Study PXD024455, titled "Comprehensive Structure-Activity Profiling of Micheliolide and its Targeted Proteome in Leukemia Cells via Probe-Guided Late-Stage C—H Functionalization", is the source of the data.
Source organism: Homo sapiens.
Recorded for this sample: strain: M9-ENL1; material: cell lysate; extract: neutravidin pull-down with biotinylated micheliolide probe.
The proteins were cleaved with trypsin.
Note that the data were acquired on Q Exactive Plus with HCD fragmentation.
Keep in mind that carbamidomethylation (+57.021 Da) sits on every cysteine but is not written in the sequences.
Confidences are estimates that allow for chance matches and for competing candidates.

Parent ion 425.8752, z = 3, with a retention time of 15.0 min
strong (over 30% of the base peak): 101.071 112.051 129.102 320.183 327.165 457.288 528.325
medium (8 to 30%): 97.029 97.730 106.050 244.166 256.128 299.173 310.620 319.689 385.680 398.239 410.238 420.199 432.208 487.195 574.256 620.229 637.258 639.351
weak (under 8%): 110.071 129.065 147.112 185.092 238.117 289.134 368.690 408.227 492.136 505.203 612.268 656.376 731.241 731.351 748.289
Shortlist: {"KCN(+0.98)TDQAGRPK": 0.95}
Chemical formula: C50H86N18O19S; Backbone bonds with an ion: 8 of 10; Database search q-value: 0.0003; Protein match: DNA replication licensing factor MCM5 (MCM5, P33992); Protein positions: 196-206; Taxon: Homo sapiens; Measured neutral mass: 1274.604 Da; Order taken from the database: N3-T4, G8-R9
Ion assignments: 101.07 [imm. Q] | 129.07 [internal AG] | 129.10 [y1-H2O] | 147.11 [y1] | 244.17 [y2] | 289.13 [b2] | 310.62 [b5++] | 320.18 [y6-NH3++] | 420.20 [p-NH3+++] | 457.29 [y4] | 487.20 [b4-H2O] | 492.14 [internal CN(+0.98)TD] | 505.20 [b4] | 528.33 [y5] | 574.26 [y10++] | 620.23 [b5] | 639.35 [y6-NH3] | 656.38 [y6] | 748.29 [b6]